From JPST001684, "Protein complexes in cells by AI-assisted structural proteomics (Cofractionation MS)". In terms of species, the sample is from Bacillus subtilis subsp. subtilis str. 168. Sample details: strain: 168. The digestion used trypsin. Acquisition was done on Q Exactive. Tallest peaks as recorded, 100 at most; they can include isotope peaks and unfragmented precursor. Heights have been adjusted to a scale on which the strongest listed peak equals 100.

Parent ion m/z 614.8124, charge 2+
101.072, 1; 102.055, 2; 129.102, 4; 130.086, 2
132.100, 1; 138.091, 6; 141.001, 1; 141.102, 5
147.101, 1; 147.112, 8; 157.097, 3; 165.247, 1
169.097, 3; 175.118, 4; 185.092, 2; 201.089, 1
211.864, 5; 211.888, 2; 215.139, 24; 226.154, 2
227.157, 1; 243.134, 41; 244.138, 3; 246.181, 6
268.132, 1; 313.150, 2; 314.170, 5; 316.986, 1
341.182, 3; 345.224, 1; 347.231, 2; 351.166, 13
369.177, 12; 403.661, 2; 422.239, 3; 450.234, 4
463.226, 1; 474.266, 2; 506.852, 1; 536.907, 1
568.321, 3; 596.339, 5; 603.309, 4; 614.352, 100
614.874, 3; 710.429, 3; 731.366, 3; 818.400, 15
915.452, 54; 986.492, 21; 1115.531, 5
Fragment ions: 101.072 = immonium Q, 102.055 = immonium E, 141.102 = internal-AP-CO, 157.097 = internal-PS-CO, 169.097 = internal-AP, 175.118 = y1, 185.092 = internal-PS, 215.139 = a2, 243.134 = b2, 244.138 = b2 M+1, 313.150 = internal-PSQ, 314.170 = b3, 345.224 = y3, 474.266 = y4, 603.309 = y5, 731.366 = y6, 818.400 = y7, 915.452 = y8, 986.492 = y9, 1115.531 = y10
Candidates, best first:
* IEAPSQEEVAR (0.99)
PTMs: none; Share of listed intensity explained: 50%; Bond coverage: 9 of 10; From protein: ATP-dependent RNA helicase DbpA (dbpA, P42305); Protein positions: 366-376; Precursor neutral mass: 1227.610 Da